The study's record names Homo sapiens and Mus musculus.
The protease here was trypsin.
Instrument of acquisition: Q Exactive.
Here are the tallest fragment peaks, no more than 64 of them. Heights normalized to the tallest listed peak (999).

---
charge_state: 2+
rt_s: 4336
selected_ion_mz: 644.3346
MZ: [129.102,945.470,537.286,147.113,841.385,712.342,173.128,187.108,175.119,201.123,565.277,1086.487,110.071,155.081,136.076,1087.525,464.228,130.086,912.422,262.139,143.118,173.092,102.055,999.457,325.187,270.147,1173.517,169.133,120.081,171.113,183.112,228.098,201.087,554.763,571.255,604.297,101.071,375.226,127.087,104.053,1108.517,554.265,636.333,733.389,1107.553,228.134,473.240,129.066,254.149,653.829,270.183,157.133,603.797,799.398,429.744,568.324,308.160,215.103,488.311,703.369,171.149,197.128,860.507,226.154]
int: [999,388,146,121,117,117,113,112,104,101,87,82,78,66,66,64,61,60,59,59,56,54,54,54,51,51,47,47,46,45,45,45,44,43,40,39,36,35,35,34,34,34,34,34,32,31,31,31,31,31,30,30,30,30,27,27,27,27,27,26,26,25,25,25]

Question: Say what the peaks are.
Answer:
| m/z | ion |
|---|---|
| 147.113 | y1 |
| 262.139 | y2 |
| 375.226 | y3 |
| 488.311 | y4 |
| 733.389 | y6 |
| 945.470 | y8 |
| 473.240 | y8²⁺ |
| 537.286 | y9²⁺ |
| 215.103 | b2 |
| 129.102 | y1-H2O |
| 130.086 | y1-NH3 |
| 464.228 | y8-H2O²⁺ |
| 325.187 | b3-H2O |
| 187.108 | a2 |
| 571.255 | int. PDNML |
| 104.053 | immonium M |

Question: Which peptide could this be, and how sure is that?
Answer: DVKPDNMLLDK - secure
Likely interfering peptide: LSSSAEFTGMTR/2 at m/z 643.81, with y1 175.119, b2 201.123, y5 565.277, y6 712.342, y7 841.385, y8 912.422, y9 999.457, y10 1086.487, y11 1173.517